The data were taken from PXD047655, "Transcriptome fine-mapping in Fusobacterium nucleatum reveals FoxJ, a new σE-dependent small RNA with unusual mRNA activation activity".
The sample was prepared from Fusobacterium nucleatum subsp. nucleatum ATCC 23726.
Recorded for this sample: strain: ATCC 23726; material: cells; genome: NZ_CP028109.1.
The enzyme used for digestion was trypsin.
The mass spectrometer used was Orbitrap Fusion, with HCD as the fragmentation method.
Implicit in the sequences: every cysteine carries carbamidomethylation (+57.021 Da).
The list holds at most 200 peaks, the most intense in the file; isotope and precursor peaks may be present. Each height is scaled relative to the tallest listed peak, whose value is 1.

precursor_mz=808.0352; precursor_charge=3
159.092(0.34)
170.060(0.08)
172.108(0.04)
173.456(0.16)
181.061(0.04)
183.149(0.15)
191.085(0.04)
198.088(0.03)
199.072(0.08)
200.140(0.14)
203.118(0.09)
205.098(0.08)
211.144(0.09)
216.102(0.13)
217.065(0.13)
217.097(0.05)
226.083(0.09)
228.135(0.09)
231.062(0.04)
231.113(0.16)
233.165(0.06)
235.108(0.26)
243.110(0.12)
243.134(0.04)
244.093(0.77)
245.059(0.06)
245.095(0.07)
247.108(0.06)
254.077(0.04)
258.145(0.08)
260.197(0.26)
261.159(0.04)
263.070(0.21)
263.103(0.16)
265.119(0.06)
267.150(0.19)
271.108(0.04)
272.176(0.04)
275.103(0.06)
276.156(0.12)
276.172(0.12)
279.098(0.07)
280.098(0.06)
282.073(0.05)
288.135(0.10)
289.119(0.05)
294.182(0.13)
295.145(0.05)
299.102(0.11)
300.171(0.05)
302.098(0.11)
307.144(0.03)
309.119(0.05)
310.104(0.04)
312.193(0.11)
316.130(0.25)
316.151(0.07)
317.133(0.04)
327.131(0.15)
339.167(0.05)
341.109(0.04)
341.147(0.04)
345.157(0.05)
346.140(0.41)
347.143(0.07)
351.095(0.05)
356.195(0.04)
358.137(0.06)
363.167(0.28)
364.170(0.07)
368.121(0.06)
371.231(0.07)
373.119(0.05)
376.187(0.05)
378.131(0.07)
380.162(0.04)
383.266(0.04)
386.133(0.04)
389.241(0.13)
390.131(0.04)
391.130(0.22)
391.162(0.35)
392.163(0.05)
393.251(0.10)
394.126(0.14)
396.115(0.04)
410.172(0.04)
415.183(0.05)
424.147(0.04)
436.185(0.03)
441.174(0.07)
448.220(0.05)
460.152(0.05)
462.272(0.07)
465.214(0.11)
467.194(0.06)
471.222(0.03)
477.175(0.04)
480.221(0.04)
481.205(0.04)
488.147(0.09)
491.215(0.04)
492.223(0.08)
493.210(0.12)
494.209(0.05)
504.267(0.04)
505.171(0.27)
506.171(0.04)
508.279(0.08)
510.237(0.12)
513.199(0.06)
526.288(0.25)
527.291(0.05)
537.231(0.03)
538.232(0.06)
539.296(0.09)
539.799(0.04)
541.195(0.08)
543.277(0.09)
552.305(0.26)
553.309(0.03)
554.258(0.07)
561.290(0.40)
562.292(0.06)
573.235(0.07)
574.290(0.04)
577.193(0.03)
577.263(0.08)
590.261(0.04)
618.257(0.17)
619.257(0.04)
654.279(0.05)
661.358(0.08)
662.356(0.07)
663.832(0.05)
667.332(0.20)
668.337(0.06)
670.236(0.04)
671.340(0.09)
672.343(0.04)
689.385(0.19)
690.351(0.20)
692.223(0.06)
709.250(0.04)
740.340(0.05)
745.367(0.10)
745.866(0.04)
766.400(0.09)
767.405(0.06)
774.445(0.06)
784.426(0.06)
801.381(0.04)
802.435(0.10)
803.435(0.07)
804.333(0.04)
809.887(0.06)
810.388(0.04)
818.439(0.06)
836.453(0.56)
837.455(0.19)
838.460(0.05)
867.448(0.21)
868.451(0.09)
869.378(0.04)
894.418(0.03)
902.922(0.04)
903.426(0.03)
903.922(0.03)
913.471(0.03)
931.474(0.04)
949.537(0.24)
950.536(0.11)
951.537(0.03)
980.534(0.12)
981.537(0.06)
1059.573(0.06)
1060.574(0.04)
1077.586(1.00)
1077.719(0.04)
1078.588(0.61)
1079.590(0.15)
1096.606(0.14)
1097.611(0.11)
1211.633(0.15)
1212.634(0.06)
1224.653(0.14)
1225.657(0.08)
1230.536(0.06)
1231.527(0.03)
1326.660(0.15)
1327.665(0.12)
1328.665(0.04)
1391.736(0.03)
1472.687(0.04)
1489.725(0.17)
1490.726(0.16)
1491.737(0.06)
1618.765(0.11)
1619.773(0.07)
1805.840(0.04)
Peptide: M[Oxidation]DQNIWEYDDFIFKGDELK, very high, 99%
Elemental formula: C110H156N24O36S
Error: +0.1 ppm
Share of listed intensity explained: 35%
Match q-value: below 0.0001
From protein: Leucine-rich repeat domain-containing protein (HMPREF0397_0753, D5RC18)
Position in protein: 1-19
Taxon: Fusobacterium nucleatum
Measured neutral mass: 2421.084 Da
Order taken from the database: M1-D2, L18-K19
What each peak is:
- 260.20: y2
- 389.24: y3
- 504.27: y4
- 561.29: y5
- 689.39: y6
- 836.45: y7
- 949.54: y8
- 1096.61: y9
- 1211.63: y10
- 1326.66: y11
- 663.83: y11 2+
- 1489.73: y12
- 745.37: y12 2+
- 1618.77: y13
- 809.89: y13 2+
- 902.92: y14 2+
- 263.07: b2
- 391.13: b3
- 505.17: b4
- 618.26: b5
- 804.33: b6
- 371.23: y3-H2O
- 543.28: y5-H2O
- 818.44: y7-H2O
- 1472.69: y12-NH3
- 801.38: y13-NH3 2+
- 894.42: y14-NH3 2+
- 199.07: b2-CH4SO
- 245.06: b2-H2O
- 327.13: b3-CH4SO
- 373.12: b3-H2O
- 441.17: b4-CH4SO
- 488.15: b4-NH3
- 554.26: b5-CH4SO
- 740.34: b6-CH4SO
- 869.38: b7-CH4SO
- 477.18: a4
- 590.26: a5
- 302.10: internal-GDE
- 356.20: internal-QNI
- 358.14: internal-DQN
- 376.19: internal-DFI
- 378.13: internal-DDF
- 394.13: internal-YDD
- 415.18: internal-GDEL
- 448.22: internal-FKGD
- 471.22: internal-DQNI
- 491.22: internal-DDFI
- 541.20: internal-YDDF
- 159.09: Imm-W
- 506.17: b4 13C
- 562.29: y5 13C
- 619.26: b5 13C
- 745.87: y12 2+ 13C
- 810.39: y13 2+ 13C
- 837.46: y7 13C
- 838.46: y7 13C2
- 903.43: y14 2+ 13C
- 903.92: y14 2+ 13C2
- 950.54: y8 13C
- 951.54: y8 13C2
- 1097.61: y9 13C
- 1212.63: y10 13C
- 1327.67: y11 13C
- 1328.67: y11 13C2
- 1490.73: y12 13C
- 1491.74: y12 13C2
- 1619.77: y13 13C
Probable co-eluting peptide: GADFFPLTVDYIEK (2+), giving b3 244.09, y2 276.16, b4 391.16, b5 538.23, y4 552.31, y5 667.33, y6 766.40, y7 867.45, y8 980.53, y9 1077.59, y10 1224.65